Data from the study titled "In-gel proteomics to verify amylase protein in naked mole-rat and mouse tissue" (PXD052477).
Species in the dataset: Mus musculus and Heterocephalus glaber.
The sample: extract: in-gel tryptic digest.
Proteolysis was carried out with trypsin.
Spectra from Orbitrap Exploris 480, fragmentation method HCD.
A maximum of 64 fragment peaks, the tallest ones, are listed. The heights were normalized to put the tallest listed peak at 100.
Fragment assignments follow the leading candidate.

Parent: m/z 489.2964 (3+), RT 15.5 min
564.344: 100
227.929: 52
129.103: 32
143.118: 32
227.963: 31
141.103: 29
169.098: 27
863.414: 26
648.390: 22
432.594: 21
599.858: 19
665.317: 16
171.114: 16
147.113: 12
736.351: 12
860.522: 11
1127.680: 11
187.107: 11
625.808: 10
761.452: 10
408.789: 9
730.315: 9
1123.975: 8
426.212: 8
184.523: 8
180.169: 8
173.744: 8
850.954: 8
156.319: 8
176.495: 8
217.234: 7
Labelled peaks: 129.103: y1-H2O, 143.118: a2, 147.113: y1, 171.114: b2, 432.594: y12³⁺, 564.344: y10²⁺, 599.858: y11²⁺, 648.390: y12²⁺, 761.452: y6, 860.522: y7, 1127.680: y10
Peptide matches:
  VAPAPAVVKKQETK	90%
Calculated mass: 1464.8664 Da; Error: +0.7 ppm; Share of listed intensity explained: 48%; Bonds covered: 6 of 13; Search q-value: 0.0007; Order not shown by the fragments: V1-A2, P5-V7, K9-T13